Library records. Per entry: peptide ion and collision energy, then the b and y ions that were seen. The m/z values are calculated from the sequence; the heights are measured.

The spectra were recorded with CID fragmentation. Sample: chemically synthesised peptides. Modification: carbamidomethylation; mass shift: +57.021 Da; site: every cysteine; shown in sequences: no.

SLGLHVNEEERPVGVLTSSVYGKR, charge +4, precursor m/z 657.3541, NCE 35
[201.123, 10] b2
[258.145, 40] b3
[262.153, 30] y4++
[311.687, 20] y5++
[355.203, 30] y6++
[360.235, 80] y3
[361.203, 20] b7++
[371.229, 10] b4
[398.719, 50] y7++
[449.243, 60] y8++
[490.246, 20] b9++
[505.785, 50] y9++
[506.963, 20] y14+++
[508.288, 40] b5
[523.299, 330] y4
[549.977, 160] y15+++
[555.319, 10] y10++
[592.992, 130] y16+++
[607.356, 530] b6
[610.995, 140] b17+++
[622.367, 150] y5
[632.818, 30] b11++
[636.006, 80] y17+++
[640.006, 50] b18+++
[674.020, 70] y18+++
[681.891, 30] y13++
[707.043, 210] y19+++
[709.399, 140] y6
[721.399, 10] b7
[730.878, 40] b13++
[752.729, 690] y20+++
[756.394, 20] b21+++
[759.389, 140] b14++
[775.401, 10] b22+++
[790.424, 50] y21+++
[796.431, 180] y7
[808.923, 1000] b15++
[818.099, 20] b23+++
[824.462, 40] y15++
[847.126, 20] y23+++
[850.442, 40] b8
[865.465, 390] b16++
[888.984, 20] y16++
[897.479, 110] y8
[915.989, 90] b17++
[953.505, 10] y17++
[959.505, 20] b18++
[979.484, 60] b9
[1003.021, 60] b19++
[1010.563, 70] y9
[1052.555, 20] b20++
[1060.061, 30] y19++

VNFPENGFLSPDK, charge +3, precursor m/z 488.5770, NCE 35
[147.113, 34] y1
[214.119, 508] b2
[262.140, 51] y2
[280.158, 34] y5++
[353.692, 34] y6++
[359.193, 51] y3
[361.187, 390] b3
[382.203, 51] y7++
[439.224, 169] y8++
[446.225, 102] y4
[458.240, 34] b4
[503.746, 34] y9++
[552.272, 508] y10++
[559.309, 305] y5
[587.282, 102] b5
[625.806, 1000] y11++
[682.828, 339] y12++
[701.325, 51] b6
[706.377, 68] y6
[758.347, 237] b7
[763.398, 136] y7
[905.415, 34] b8

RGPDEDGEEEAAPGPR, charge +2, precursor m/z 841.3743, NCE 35
[311.183, 20] b3
[329.193, 10] y3
[426.246, 610] y4
[428.675, 10] b8++
[497.283, 40] y5
[555.252, 70] b5
[568.320, 260] y6
[670.279, 1000] b6
[677.281, 20] b13++
[697.363, 120] y7
[727.301, 30] b7
[734.813, 10] y14++
[763.324, 10] y15++
[826.405, 110] y8
[856.343, 70] b8
[985.386, 100] b9
[1012.469, 980] y10
[1114.428, 170] b10
[1127.496, 110] y11
[1185.465, 40] b11
[1256.503, 600] b12
[1353.555, 10] b13
[1410.577, 20] b14
[1468.619, 10] y14
[1507.630, 10] b15
[1525.640, 50] y15

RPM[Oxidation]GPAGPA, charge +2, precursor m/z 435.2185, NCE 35
[187.108, 550] y2
[244.129, 300] y3
[254.161, 640] b2
[315.166, 10] y4
[342.168, 90] b7++
[390.695, 590] b8++
[401.197, 130] b3
[412.219, 140] y5
[458.218, 30] b4
[469.241, 130] y6
[555.271, 20] b5
[616.276, 460] y7
[626.308, 530] b6
[683.329, 1000] b7

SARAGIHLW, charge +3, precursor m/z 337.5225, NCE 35
[158.092, 30] b3++
[159.076, 340] b2
[193.611, 40] b4++
[205.097, 340] y1
[222.122, 40] b5++
[228.124, 10] y3++
[278.664, 10] b6++
[284.666, 30] y4++
[313.176, 80] y5++
[315.178, 80] b3
[318.181, 320] y2
[347.193, 710] b7++
[348.695, 50] y6++
[386.215, 20] b4
[403.735, 710] b8++
[426.746, 1000] y7++
[443.236, 40] b5
[455.240, 80] y3
[462.264, 950] y8++
[556.320, 70] b6
[568.324, 70] y4
[625.346, 60] y5
[693.379, 30] b7

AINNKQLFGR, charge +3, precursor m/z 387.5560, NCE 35
[175.119, 30] y1
[185.128, 100] b2
[190.108, 20] y3++
[232.140, 40] y2
[246.650, 10] y4++
[310.679, 20] y5++
[335.188, 50] b6++
[374.727, 30] y6++
[379.209, 190] y3
[431.748, 30] y7++
[465.264, 20] b8++
[488.770, 1000] y8++
[492.293, 60] y4
[541.309, 20] b5
[545.312, 20] y9++
[669.368, 40] b6

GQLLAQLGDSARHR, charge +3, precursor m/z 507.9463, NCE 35
[186.087, 150] b2
[299.171, 140] b3
[313.678, 30] y5++
[371.191, 20] y6++
[399.702, 70] y7++
[412.255, 70] b4
[456.244, 50] y8++
[483.293, 50] b5
[520.273, 60] y9++
[555.792, 270] y10++
[611.351, 10] b6
[612.334, 690] y11++
[668.876, 1000] y12++
[724.435, 20] b7

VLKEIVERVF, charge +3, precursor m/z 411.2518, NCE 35
[166.086, 60] y1
[213.160, 110] b2
[275.653, 10] y4++
[292.194, 20] b5++
[325.187, 140] y5++
[341.729, 160] b6++
[381.729, 10] y6++
[421.256, 50] y3
[470.297, 30] b4
[484.300, 80] b8++
[510.298, 1000] y8++
[533.835, 100] b9++
[550.298, 520] y4
[566.840, 410] y9++
[583.381, 170] b5
[649.367, 70] y5
[682.450, 20] b6
[891.493, 20] y7

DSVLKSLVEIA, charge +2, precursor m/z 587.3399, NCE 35
[203.066, 150] b2
[302.135, 50] b3
[332.182, 110] y3
[415.219, 90] b4
[431.250, 150] y4
[486.310, 280] y9++
[529.826, 160] y10++
[542.816, 1000] b10++
[543.314, 680] b5
[544.334, 130] y5
[630.346, 20] b6
[631.366, 60] y6
[743.430, 240] b7
[759.461, 100] y7
[842.498, 380] b8
[872.545, 100] y8
[971.614, 820] y9

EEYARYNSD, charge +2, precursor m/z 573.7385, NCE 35
[221.077, 143] y2
[444.696, 286] y7++
[493.193, 143] b4
[498.183, 1000] y4
[507.220, 286] b8++
[654.284, 286] y5
[725.321, 286] y6
[888.385, 286] y7

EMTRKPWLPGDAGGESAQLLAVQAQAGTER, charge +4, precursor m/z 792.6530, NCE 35
[261.090, 10] b2
[304.162, 40] y2
[310.494, 20] b7+++
[348.188, 20] b8+++
[399.546, 30] b10+++
[405.209, 150] y3
[430.715, 40] y8++
[437.889, 20] b11+++
[461.568, 20] b12+++
[462.231, 590] y4
[465.237, 10] b7++
[480.249, 60] y9++
[499.582, 30] b14+++
[515.767, 120] y10++
[518.239, 30] b4
[521.779, 40] b8++
[533.268, 510] y5
[542.596, 50] b15+++
[570.305, 30] b9++
[571.607, 50] b16+++
[572.309, 60] y11++
[595.286, 60] b17+++
[598.816, 30] b10++
[628.852, 30] y12++
[637.972, 120] b18+++
[646.334, 60] b5
[656.329, 100] b11++
[661.326, 680] y6
[675.667, 580] b19+++
[691.848, 100] b12++
[692.881, 100] y13++
[713.362, 290] b20+++
[720.359, 90] b13++
[728.399, 240] y14++
[732.363, 600] y7
[737.041, 1000] b21+++
[743.387, 30] b6
[748.869, 70] b14++
[770.063, 480] b22+++
[771.915, 80] y15++
[813.391, 230] b15++
[836.437, 820] y16++
[856.907, 30] b16++
[860.422, 410] y8
[864.947, 140] y17++
[879.115, 610] b25+++
[892.425, 100] b17++
[893.458, 120] y18++
[902.794, 960] b26+++
[921.801, 570] b27+++
[929.466, 90] b7
[936.158, 50] y27+++
[955.484, 250] b28+++
[956.455, 410] b18++
[959.490, 380] y9
[969.841, 80] y28+++
[986.490, 90] y20++
[1012.997, 340] b19++
[1013.521, 490] y29+++
[1015.001, 130] y21++
[1030.528, 200] y10
[1042.550, 110] b8
[1069.539, 350] b20++
[1105.057, 840] b21++
[1120.069, 20] y23++
[1139.603, 20] b9
[1143.612, 80] y11
[1154.591, 370] b22++
[1196.625, 30] b10
[1218.621, 150] b23++
[1254.139, 140] b24++
[1256.696, 30] y12

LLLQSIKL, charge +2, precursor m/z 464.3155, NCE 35
[132.102, 10] y1
[227.175, 400] b2
[260.197, 170] y2
[340.259, 80] b3
[351.231, 130] y6++
[373.281, 40] y3
[398.768, 240] b7++
[407.773, 60] y7++
[468.318, 30] b4
[555.350, 30] b5
[588.372, 200] y5
[668.434, 280] b6
[701.456, 1000] y6
[796.529, 210] b7
[814.540, 60] y7